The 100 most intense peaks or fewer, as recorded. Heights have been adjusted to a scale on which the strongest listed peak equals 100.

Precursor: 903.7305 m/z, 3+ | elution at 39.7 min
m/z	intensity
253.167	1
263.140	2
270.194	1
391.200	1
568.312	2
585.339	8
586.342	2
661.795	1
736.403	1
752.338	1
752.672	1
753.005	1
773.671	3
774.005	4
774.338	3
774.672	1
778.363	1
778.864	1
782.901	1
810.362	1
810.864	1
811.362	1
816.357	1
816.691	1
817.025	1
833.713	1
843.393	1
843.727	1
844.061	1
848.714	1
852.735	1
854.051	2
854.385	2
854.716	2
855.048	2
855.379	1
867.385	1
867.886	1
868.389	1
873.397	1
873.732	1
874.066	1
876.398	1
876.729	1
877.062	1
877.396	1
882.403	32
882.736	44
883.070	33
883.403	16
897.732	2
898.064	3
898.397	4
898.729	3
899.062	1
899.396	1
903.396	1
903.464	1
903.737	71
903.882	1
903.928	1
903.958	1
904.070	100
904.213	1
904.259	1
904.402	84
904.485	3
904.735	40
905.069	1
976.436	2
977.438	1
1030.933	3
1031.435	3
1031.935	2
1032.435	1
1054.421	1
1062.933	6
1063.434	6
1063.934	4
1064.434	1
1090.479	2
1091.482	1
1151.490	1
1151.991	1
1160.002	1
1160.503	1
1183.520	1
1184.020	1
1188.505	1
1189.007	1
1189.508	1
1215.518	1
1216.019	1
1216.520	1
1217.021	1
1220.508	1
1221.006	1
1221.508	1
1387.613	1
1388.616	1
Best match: LRISDNRC(cam)M(ox)C(cam)PAENPGC(cam)RDQPF (very likely, 90%)
Chemical formula: C108H173N37O37S4
Precursor mass error: +0.8 ppm
Explained intensity: 50%
Bond coverage: 7 of 21
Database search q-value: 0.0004
Protein's organism: Homo sapiens
Neutral mass: 2708.170 Da
Ions assigned:
253.167	b2-NH3
263.140	y2
270.194	b2
391.200	y3
568.312	b5-NH3
585.339	b5
586.342	b5 iso1
661.795	b10^2+
810.362	b13^2+
810.864	b13^2+ iso1
811.362	b13^2+ iso2
867.385	b14^2+
867.886	b14^2+ iso1
868.389	b14^2+ iso2
882.403	p-CH4SO^3+
882.736	p-CH4SO^3+ iso1
883.070	p-CH4SO^3+ iso2
883.403	p-CH4SO^3+ iso3
897.732	p-H2O^3+
898.064	p-NH3^3+
898.397	p-NH3^3+ iso1
898.729	p-NH3^3+ iso2
899.062	p-NH3^3+ iso3
903.737	p^3+
976.436	y8
977.438	y8 iso1
1030.933	y17-CH4SO^2+
1031.435	y17-CH4SO^2+ iso1
1031.935	y17-CH4SO^2+ iso2
1032.435	y17-CH4SO^2+ iso3
1054.421	y17-NH3^2+
1062.933	y17^2+
1063.434	y17^2+ iso1
1063.934	y17^2+ iso2
1064.434	y17^2+ iso3
1090.479	y9
1091.482	y9 iso1
1151.490	b19-NH3^2+
1151.991	b19-NH3^2+ iso1
1160.002	b19^2+
1160.503	b19^2+ iso1
1188.505	y20-CH4SO^2+
1189.007	y20-CH4SO^2+ iso1
1189.508	y20-CH4SO^2+ iso2
1215.518	b20-NH3^2+
1216.019	b20-NH3^2+ iso1
1216.520	b20-NH3^2+ iso2
1217.021	b20-NH3^2+ iso3
1220.508	y20^2+
1221.006	y20^2+ iso1
1221.508	y20^2+ iso2
1387.613	y12
1388.616	y12 iso1

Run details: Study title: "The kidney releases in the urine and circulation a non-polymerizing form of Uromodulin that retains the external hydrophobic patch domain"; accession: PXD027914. Sample from Homo sapiens. The sample: method: Orbitrap Fusion Lumos, chymotrypsin digest, EThcD. The proteins were cleaved with chymotrypsin. MS2 fragmentation method: HCD.